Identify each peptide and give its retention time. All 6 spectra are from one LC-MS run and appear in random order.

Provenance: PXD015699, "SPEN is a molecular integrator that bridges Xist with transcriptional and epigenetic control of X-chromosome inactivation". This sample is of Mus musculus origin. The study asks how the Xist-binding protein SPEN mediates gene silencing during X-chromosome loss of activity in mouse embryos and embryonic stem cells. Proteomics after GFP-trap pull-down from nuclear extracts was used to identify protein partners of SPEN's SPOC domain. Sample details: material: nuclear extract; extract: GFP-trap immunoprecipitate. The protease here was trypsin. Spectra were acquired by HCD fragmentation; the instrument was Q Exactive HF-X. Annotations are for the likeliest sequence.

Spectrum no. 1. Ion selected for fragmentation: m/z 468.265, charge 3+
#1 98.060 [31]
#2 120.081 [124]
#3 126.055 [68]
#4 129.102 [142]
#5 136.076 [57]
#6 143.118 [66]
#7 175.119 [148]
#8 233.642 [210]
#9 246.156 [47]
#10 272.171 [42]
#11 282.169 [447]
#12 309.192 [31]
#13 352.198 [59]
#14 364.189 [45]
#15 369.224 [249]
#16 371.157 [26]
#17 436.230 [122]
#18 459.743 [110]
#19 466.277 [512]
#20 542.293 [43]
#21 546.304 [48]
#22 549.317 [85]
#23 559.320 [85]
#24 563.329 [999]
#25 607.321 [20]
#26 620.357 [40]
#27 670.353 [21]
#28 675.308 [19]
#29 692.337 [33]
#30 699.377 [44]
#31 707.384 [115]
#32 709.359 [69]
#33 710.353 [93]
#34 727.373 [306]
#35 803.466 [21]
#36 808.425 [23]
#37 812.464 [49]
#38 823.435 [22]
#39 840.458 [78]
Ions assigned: 563.329: y5, 466.277: y4, 282.169: y5^2+, 727.373: b7, 369.224: y3, 233.642: y4^2+, 175.119: y1, 710.353: b7-NH3, 840.458: b8, 709.359: b7-H2O, 352.198: y3-NH3, 812.464: a8, 546.304: y5-NH3, 364.189: b7^2+, 699.377: a7, 542.293: b5, 272.171: y2, 823.435: b8-NH3, 670.353: b6
Best match: KLNEGQGLPPPPR
How sure: 99%
Retention time: 30.9 min

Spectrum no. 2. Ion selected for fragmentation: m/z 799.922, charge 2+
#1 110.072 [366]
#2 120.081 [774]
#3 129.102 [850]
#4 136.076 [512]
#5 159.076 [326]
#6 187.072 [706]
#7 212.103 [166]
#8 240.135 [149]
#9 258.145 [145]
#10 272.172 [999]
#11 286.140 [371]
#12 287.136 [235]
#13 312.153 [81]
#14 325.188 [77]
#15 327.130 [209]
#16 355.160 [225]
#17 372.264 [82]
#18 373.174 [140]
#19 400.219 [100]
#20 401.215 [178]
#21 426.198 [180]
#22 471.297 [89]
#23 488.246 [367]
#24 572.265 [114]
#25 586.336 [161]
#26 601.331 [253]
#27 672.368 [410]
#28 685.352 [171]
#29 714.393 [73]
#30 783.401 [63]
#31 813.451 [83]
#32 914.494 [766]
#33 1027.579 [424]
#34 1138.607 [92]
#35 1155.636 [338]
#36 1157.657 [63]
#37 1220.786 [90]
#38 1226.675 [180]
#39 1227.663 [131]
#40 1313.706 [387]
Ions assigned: 272.172: y2, 914.494: y8, 187.072: b2, 1027.579: y9, 672.368: y6, 1313.706: y12, 286.140: b3, 488.246: y4, 1155.636: y10, 159.076: a2, 601.331: y5, 287.136: int(SAQ), 355.160: b4-H2O, 426.198: b5-H2O, 1226.675: y11, 401.215: y3, 685.352: b7, 258.145: a3, 373.174: b4, 572.265: b6, 400.219: int(SAQL), 1138.607: y10-NH3, 783.401: y7-H2O
Best match: DAVSAQLLEALSEPR
How sure: 99%
Retention time: 88.4 min

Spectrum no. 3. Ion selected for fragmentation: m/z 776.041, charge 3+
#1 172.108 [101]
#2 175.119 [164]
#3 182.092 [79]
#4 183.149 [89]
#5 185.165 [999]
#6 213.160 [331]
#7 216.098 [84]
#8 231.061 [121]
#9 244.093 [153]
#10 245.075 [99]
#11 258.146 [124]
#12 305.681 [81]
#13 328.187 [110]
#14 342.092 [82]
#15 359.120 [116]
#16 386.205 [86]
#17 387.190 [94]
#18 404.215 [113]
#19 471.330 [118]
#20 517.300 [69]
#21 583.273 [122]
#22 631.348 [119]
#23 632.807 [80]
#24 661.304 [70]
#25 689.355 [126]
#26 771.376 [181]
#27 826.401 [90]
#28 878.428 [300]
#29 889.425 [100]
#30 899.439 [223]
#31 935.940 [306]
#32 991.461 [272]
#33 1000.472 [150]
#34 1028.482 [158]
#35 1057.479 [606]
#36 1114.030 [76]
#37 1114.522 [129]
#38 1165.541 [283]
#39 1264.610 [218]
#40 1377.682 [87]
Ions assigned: 185.165: a2, 1057.479: y17^2+, 213.160: b2, 935.940: y15^2+, 878.428: y14^2+, 1165.541: y9, 991.461: y16-NH3^2+, 899.439: y7, 1264.610: y10, 1028.482: y8, 244.093: int(DQ), 1114.522: y18^2+ isotope, 689.355: y11^2+, 258.146: y2-H2O, 583.273: y9^2+, 631.348: y5, 359.120: int(DQD), 404.215: y3, 328.187: b3, 387.190: y3-NH3, 826.401: y13-NH3^2+, 1377.682: y11, 386.205: y3-H2O, 216.098: int(SQ), 632.807: y10^2+, 1114.030: y18^2+, 517.300: y4
Best match: VLDQDSQYIVHEHMNIQEK
How sure: 99%
Retention time: 45.7 min

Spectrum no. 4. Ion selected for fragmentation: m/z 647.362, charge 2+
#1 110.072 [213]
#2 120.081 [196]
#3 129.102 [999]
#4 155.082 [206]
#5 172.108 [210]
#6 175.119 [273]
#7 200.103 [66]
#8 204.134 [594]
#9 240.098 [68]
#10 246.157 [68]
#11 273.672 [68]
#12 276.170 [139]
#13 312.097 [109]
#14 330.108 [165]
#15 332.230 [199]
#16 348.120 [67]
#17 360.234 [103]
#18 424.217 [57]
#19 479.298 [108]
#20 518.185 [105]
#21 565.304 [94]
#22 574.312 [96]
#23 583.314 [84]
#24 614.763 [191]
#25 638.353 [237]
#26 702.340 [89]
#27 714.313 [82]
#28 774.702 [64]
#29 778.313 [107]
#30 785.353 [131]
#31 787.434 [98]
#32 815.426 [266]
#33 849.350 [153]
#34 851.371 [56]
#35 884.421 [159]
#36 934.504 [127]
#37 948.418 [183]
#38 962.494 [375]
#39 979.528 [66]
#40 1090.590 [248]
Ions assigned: 129.102: y1-H2O, 204.134: y2, 962.494: b8, 815.426: b7, 1090.590: b9, 638.353: prec-H2O^2+, 332.230: y3, 120.081: imm(F), 934.504: a8, 479.298: y4, 787.434: a7, 574.312: b10^2+, 565.304: b10-H2O^2+, 702.340: b6
Best match: LREESSIFKGK
How sure: 99%
Retention time: 25.9 min

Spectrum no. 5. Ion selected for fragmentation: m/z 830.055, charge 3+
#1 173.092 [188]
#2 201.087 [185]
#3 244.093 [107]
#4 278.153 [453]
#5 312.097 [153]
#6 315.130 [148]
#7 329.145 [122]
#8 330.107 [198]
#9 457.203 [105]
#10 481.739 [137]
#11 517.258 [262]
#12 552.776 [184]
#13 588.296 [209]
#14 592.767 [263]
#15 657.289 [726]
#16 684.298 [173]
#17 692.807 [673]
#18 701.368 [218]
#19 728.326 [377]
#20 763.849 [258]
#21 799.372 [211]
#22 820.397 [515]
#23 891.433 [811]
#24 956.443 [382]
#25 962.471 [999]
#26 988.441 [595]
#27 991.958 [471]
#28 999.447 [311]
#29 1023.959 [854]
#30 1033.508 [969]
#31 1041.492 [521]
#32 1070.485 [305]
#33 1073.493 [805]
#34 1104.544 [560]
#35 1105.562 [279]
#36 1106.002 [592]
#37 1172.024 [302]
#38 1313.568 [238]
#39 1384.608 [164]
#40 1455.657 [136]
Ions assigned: 962.471: y9, 1033.508: y10, 891.433: y8, 657.289: b12^2+, 692.807: b13^2+, 1106.002: b22^2+, 1104.544: y11, 820.397: y7, 278.153: y2, 728.326: b14^2+, 999.447: b8, 1070.485: b9, 592.767: b11^2+, 517.258: y10^2+, 763.849: b15^2+, 1313.568: b12, 588.296: y12^2+, 173.092: a2, 201.087: b2, 552.776: y11^2+, 684.298: b13-NH3^2+, 1384.608: b13, 315.130: int(EAGG), 481.739: y9^2+, 329.145: b3, 244.093: int(GGE), 457.203: b4
Best match: AEQQQREEAGGEAAAAAAERGEMK
How sure: 99%
Retention time: 30.7 min

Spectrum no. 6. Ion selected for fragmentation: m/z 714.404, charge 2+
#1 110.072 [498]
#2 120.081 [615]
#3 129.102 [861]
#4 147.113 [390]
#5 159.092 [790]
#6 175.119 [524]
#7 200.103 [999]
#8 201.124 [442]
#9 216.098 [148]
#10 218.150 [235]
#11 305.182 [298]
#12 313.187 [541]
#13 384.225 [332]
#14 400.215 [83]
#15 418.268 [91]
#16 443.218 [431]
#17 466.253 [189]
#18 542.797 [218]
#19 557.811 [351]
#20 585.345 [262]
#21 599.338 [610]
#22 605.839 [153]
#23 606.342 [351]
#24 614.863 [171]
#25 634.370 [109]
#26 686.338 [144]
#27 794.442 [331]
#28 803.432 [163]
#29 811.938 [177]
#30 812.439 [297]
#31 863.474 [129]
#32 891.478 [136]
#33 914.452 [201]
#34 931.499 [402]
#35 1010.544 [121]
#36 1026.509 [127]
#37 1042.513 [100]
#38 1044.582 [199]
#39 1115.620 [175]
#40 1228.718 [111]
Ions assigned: 200.103: b2, 129.102: y1-H2O, 120.081: imm(F), 313.187: b3, 110.072: imm(H), 201.124: y2-NH3, 931.499: y9, 147.113: y1, 606.342: y12-NH3^2+, 384.225: b4, 794.442: y8, 305.182: y3, 218.150: y2, 1044.582: y10, 466.253: y9^2+, 1115.620: y11, 614.863: y12^2+, 605.839: b12^2+, 863.474: b9, 1010.544: b10, 1228.718: y12, 634.370: b6, 418.268: y4
Best match: AQLALHSAAFLSAK
How sure: 99%
Retention time: 48.1 min